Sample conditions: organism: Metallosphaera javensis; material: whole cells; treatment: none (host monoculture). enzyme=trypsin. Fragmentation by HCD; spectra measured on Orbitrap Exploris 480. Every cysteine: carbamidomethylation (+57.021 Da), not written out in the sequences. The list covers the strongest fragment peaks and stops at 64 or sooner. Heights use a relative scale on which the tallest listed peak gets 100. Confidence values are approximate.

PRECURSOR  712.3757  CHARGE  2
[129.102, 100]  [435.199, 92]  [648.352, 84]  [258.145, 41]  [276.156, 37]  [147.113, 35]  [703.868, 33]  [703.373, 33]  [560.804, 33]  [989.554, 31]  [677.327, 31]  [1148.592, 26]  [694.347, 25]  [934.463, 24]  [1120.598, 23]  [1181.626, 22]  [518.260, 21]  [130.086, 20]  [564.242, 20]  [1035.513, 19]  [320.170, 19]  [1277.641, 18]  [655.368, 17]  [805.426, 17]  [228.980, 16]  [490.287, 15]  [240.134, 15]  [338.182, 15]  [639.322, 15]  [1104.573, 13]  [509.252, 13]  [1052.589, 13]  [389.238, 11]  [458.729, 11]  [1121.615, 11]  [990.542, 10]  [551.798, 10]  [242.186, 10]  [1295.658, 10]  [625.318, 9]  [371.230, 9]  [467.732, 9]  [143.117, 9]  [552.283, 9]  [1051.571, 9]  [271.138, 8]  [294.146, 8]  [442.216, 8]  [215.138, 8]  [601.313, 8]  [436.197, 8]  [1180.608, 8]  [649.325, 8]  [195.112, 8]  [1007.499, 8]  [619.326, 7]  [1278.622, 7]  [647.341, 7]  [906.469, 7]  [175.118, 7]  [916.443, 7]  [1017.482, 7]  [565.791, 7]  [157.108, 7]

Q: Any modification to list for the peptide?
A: Yes, the peptide bears deamidation on N3.

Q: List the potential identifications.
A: RYN(+0.98)EIKETIEK, 0.99

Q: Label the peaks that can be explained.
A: 129.102: y(1)-H2O | 130.086: y(1)-NH3 | 147.113: y(1) | 215.138: int(TI) | 242.186: int(IK) | 258.145: y(2)-H2O | 276.156: y(2) | 320.170: b(2) | 371.230: y(3)-H2O | 389.238: y(3) | 435.199: b(3) | 458.729: b(7)-H2O++ | 467.732: b(7)++ | 490.287: y(4) | 509.252: b(8)-H2O++ | 518.260: b(8)++ | 564.242: b(4) | 565.791: b(9)-H2O++ | 601.313: y(5)-H2O | 619.326: y(5) | 625.318: y(10)-H2O++ | 639.322: b(10)++ | 677.327: b(5) | 703.373: prec-H2O++ | 703.868: prec-NH3++ | 805.426: b(6) | 906.469: a(7) | 916.443: b(7)-H2O | 934.463: b(7) | 989.554: y(8) | 1035.513: b(8) | 1104.573: y(9) | 1120.598: a(9) | 1148.592: b(9) | 1277.641: b(10)

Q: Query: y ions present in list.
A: y1, y2, y3, y4, y5, y8 and y9.

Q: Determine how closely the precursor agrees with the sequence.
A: Theoretical m/z 712.3750; mass error +1.0 ppm.

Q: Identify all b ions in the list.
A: b2, b3, b4, b5, b6, b7, b8, b9 and b10.

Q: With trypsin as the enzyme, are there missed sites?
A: Missed cleavage count: 2; located after R1 and K6.